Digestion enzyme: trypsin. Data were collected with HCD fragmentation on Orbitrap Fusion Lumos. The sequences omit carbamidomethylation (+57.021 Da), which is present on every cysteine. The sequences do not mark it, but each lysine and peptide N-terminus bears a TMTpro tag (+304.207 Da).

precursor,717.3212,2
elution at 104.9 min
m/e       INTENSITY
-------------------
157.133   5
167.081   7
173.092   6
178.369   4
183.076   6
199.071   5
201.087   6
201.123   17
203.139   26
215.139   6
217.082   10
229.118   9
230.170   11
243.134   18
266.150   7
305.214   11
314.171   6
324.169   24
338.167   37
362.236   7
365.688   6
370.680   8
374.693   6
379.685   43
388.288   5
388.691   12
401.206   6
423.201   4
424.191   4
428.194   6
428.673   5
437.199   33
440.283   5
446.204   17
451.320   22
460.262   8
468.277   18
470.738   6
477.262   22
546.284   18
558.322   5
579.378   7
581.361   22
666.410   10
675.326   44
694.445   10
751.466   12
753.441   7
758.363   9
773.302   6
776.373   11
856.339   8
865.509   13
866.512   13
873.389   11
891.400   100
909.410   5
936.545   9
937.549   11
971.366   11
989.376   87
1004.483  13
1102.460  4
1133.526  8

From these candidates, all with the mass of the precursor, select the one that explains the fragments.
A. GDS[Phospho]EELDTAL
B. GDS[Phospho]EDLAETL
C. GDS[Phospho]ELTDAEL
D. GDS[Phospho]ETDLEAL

Which one? D, GDS[Phospho]ETDLEAL.

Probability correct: 99%
Annotation: y2 203.139 | b1 362.236 | b2 477.262 | b4 773.302 | b6 989.376 | b7 1102.460 | y3-H2O 314.171 | b3-H3PO4 546.284 | b4-H3PO4 675.326 | b5-H3PO4 776.373 | b5-H2O 856.339 | b6-H3PO4 891.400 | b6-H2O 971.366 | b7-H3PO4 1004.483 | b8-H3PO4 1133.526 | internal EA-CO 173.092 | internal EA-H2O 183.076 | internal TD-H2O 199.071 | internal EA 201.087 | internal DL-CO 201.123 | internal LE-CO 215.139 | internal TD 217.082 | internal DL 229.118 | internal LE 243.134 | intact tag 305.214